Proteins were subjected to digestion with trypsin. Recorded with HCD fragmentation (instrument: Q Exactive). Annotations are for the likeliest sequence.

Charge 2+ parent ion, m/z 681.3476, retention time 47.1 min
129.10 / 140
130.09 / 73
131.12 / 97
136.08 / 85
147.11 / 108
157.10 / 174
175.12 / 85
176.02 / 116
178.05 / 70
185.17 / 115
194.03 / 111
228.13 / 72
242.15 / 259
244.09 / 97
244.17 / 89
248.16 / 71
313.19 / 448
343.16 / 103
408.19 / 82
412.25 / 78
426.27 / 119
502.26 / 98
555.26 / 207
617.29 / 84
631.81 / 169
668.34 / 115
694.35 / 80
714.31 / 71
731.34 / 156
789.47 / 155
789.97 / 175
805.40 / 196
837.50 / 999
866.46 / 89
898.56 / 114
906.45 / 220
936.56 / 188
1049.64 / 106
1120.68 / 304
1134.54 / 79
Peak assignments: {"y1": 147.11, "y2": 248.16, "y3": 408.19, "y4": 555.26, "y5": 668.34, "y6": 805.40, "y7": 906.45, "y11 2+": 631.81, "b2": 157.10, "b3": 228.13, "b4": 343.16, "b7": 694.35, "y1-NH3": 130.09, "a2": 129.10, "internal-GAD": 244.09}
Possible peptides:
- VGADLTHIFC[Carbamidomethyl]TK (very high)
Chemical formula: C60H96N16O18S | Theoretical neutral mass: 1360.6809 Da | Precursor error: -0.2 ppm | Intensity explained: 31% | Residues whose order the peaks leave open: none